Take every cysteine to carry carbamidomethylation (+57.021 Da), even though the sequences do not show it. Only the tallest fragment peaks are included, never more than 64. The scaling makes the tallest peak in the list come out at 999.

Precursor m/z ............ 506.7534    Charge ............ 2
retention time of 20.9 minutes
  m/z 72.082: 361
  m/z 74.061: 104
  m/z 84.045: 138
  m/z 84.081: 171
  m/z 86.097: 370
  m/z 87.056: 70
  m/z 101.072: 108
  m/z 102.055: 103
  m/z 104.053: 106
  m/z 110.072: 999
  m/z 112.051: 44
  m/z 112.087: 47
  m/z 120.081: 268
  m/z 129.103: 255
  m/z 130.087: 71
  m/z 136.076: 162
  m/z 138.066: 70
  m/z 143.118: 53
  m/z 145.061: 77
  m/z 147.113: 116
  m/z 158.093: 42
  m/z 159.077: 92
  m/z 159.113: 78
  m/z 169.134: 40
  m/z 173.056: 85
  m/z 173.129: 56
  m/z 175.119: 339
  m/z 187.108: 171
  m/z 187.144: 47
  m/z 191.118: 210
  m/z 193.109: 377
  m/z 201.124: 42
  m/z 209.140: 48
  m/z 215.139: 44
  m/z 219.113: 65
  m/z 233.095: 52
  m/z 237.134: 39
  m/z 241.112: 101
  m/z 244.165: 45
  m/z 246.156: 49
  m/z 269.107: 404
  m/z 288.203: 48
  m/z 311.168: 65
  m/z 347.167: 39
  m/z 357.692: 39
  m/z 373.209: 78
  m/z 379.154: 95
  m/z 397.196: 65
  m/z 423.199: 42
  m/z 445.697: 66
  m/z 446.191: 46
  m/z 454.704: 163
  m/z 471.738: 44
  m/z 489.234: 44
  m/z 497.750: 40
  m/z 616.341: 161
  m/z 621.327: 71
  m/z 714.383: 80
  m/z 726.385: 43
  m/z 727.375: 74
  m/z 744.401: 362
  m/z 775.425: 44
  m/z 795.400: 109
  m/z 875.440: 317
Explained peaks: {"imm. V": 72.082, "imm. Q-NH3": 84.045, "imm. L/I": 86.097, "imm. Q": 101.072, "imm. M": 104.053, "imm. H": 110.072, "imm. R-NH3": 112.087, "int GD-CO": 145.061, "y1-NH3": 158.093, "int GD": 173.056, "y1": 175.119, "a2": 241.112, "b2": 269.107, "y3": 347.167, "b3-H2O": 379.154, "p-H2O++": 497.750, "y6": 616.341, "y7-H2O": 726.385, "y7-NH3": 727.375, "y7": 744.401, "y8": 875.440}
Putative peptide: HMQGLVGDR
Match probability: 99%
Precursor mass error: +0.2 ppm | Matched intensity: 52% | Backbone bonds with an ion: 5 of 8 | Organism: Giardia intestinalis | Observed mass: 1011.492 Da

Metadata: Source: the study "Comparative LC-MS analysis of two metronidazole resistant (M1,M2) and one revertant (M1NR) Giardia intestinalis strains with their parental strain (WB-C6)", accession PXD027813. The sample was prepared from Giardia lamblia ATCC 50803. Conditions of this sample: material: trophozoite cells; medium: TYI-S-33; strain: WB-C6; genotype: parental, metronidazole sensitive. Protease for the digest: trypsin. Fragmentation was carried out by HCD, with Q Exactive Plus as the instrument.